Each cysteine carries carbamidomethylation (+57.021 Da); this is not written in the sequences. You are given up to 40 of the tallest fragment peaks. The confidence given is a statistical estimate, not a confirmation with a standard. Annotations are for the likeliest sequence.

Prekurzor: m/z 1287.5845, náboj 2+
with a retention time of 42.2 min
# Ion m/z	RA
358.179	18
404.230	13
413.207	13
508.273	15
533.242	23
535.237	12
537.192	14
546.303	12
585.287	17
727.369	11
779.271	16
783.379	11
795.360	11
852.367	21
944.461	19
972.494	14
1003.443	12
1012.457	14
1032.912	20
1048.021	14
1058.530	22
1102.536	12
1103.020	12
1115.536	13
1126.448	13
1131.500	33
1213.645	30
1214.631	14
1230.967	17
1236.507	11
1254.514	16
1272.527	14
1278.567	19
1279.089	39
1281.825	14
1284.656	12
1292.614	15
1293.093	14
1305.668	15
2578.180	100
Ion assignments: 404.230 -> y(3) | 413.207 -> SPDL internal | 533.242 -> b(6) | 795.360 -> y(6) | 1012.457 -> y(18)-18^2+ | 1058.530 -> b(11) | 1126.448 -> y(10) | 1236.507 -> y(11)-18 | 1254.514 -> y(11) | 1278.567 -> parent-18^2+ | 1279.089 -> parent-17^2+
Leading candidate: ATAAMSPDLLSYVQGGCGDEFTQR
Confidence: probable
Other possibilities: none in contention
PTMs: only the fixed ones; Molecular formula: C108H168N30O39S2; Calculated mass: 2573.1526 Da; Backbone bonds with an ion: 6 of 23

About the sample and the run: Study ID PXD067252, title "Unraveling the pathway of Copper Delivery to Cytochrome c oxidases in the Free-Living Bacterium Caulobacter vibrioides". The specimen is from Caulobacter vibrioides NA1000. Proteolysis: trypsin. The mass spectrometer used for acquisition was timsTOF Pro.